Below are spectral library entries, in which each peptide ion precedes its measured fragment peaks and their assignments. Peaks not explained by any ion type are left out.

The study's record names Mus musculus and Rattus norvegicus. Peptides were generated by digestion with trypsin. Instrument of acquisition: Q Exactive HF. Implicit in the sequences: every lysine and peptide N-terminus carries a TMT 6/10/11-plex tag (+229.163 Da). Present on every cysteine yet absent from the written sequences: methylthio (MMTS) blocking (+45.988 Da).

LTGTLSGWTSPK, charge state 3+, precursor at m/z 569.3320
473.326 : 100 y2
159.091 : 82 immonium W
230.169 : 58 intact tag
376.273 : 46 y1
859.503 : 44 b7
602.367 : 39 b4
560.357 : 36 y3
661.405 : 28 y4
237.166 : 25 y2 2+
715.451 : 23 b5
802.482 : 22 b6
343.252 : 20 b1
501.320 : 16 b3
574.373 : 15 a4
315.257 : 13 a1
584.357 : 13 b4-H2O
841.494 : 11 b7-H2O
444.299 : 10 b2
1017.581 : 8 a8
216.112 : 6 GW-CO internal
687.457 : 6 a5
1045.578 : 5 b8
244.107 : 5 GW internal
542.347 : 4 y3-H2O
697.440 : 4 b5-H2O
774.490 : 3 a6
P(correct): 99%